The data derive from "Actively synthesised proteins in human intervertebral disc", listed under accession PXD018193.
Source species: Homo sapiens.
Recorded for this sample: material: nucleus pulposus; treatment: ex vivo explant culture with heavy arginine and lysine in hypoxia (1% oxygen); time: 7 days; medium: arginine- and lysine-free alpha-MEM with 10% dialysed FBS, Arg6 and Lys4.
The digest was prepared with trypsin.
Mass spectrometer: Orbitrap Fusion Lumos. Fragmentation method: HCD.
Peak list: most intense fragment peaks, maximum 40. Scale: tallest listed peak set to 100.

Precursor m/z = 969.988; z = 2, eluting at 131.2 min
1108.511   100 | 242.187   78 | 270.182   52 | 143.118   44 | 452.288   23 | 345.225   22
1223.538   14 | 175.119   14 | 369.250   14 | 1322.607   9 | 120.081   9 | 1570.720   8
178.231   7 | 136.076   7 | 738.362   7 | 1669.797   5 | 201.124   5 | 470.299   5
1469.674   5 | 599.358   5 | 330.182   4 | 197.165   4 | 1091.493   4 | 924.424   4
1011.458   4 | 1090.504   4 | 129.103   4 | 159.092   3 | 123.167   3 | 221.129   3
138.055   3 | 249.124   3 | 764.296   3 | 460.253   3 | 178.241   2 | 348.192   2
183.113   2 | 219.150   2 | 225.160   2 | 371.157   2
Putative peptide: (+57.02)-LVVTFVDPSGEFMDAVR (likely)
Observed mass: 1937.961 Da
Peak assignments: 120.081 imm. F | 143.118 a1 | 175.119 y1 | 183.113 int VT-H2O | 201.124 int VT | 221.129 int TF-CO | 242.187 a2 | 249.124 int TF | 270.182 b2 | 330.182 int VTF-H2O | 345.225 y3 | 348.192 int VTF | 369.250 b3 | 371.157 int PSGE | 452.288 b4-H2O | 460.253 y4 | 470.299 b4 | 599.358 b5-H2O | 738.362 y6 | 924.424 y8 | 1011.458 y9 | 1090.504 y10-H2O | 1091.493 y10-NH3 | 1108.511 y10 | 1223.538 y11 | 1322.607 y12 | 1469.674 y13 | 1570.720 y14 | 1669.797 y15